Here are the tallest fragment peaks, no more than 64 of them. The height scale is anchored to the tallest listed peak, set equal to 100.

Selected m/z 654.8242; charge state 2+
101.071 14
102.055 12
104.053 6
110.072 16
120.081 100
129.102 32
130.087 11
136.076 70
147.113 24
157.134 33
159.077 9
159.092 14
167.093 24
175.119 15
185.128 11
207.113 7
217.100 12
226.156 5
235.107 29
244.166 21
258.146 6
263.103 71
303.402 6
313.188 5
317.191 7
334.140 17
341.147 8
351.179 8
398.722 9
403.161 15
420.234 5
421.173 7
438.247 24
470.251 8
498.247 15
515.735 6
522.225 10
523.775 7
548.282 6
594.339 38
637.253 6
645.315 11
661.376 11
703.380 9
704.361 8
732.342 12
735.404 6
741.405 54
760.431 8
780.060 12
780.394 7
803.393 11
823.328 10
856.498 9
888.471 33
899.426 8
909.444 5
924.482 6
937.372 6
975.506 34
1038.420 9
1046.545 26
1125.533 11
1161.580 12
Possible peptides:
  FDASFFGVH[Carbamidomethyl]PK: 90%
Modified residues: carbamidomethylation on H9 | Elemental formula: C63H85N15O16 | Precursor error: +3.0 ppm | Share of listed intensity explained: 58% | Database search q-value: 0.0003 | Taxon: Homo sapiens | Observed mass: 1307.634 Da | Order not fixed by the main ion series: G7-V8
Labelled peaks: Imm-H (110.072), Imm-F (120.081), y1-H2O (129.102), y1-NH3 (130.087), y1 (147.113), int AS (159.077), y2-H2O (226.156), a2 (235.107), y2 (244.166), b2 (263.103), b3 (334.140), int GVH[Carbamidomethyl] (351.179), b4-H2O (403.161), y3-H2O (420.234), b4 (421.173), y3 (438.247), int FGVH[Carbamidomethyl] (498.247), y9^2 (523.775), y5 (594.339), y6 (741.405), y7 (888.471), y8 (975.506), y9 (1046.545), y10 (1161.580)

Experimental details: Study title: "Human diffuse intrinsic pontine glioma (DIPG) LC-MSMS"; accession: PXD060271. The sample was prepared from Homo sapiens. Recorded for this sample: material: cells; extract: anti-Flag immunoprecipitation. Enzymatic digestion was performed using trypsin. Instrument = Q Exactive HF; fragmentation = HCD.